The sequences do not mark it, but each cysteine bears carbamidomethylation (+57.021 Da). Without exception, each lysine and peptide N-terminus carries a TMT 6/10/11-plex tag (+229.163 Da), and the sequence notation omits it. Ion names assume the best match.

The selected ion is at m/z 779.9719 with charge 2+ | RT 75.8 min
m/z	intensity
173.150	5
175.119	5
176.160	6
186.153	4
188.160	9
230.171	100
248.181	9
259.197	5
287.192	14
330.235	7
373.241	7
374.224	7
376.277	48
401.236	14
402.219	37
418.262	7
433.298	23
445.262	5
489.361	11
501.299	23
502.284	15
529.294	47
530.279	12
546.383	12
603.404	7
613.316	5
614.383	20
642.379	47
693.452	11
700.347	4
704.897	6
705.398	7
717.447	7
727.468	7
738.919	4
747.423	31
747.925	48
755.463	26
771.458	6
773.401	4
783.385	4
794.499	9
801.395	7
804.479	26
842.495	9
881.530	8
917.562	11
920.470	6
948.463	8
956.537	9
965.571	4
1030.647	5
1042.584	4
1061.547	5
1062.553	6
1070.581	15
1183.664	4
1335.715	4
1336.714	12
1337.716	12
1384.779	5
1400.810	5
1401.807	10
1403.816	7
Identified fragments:
| m/z | ion |
|---|---|
| 230.171 | whole tag |
| 259.197 | a1 |
| 287.192 | b1 |
| 373.241 | a2 |
| 376.277 | y1 |
| 401.236 | b2 |
| 489.361 | y2 |
| 501.299 | a3 |
| 529.294 | b3 |
| 603.404 | y3 |
| 614.383 | a4 |
| 642.379 | b4 |
| 717.447 | y4 |
| 727.468 | a5 |
| 755.463 | b5 |
| 771.458 | p-NH3^2 |
| 804.479 | y5 |
| 842.495 | b6 |
| 917.562 | y6 |
| 956.537 | b7 |
| 1030.647 | y7 |
| 1042.584 | a8 |
| 1070.581 | b8 |
| 1183.664 | b9 |
Best match: GNQLISNNIK
ID confidence: firm, 99%
Modifications: only the fixed ones
Molecular formula: C62[13C]8H121N17[15N]2O20
Error: +3.1 ppm
Share of listed intensity explained: 55%
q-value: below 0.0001
Measured neutral mass: 1557.929 Da
Probably co-isolated: GDQM[Oxidation]STFLGK/2 at m/z 779.42, with b2 402.219, y2 433.298, b3 530.279, y3 546.383, y4 693.452, y5 794.499, y6 881.530

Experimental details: The sample material stems from Mus musculus. Sample details: material: spinal cord, Triton X-100 insoluble fraction; extract: 0.5% Triton X-100 insoluble fraction. Protease used: trypsin. Instrument used: Orbitrap Fusion Lumos.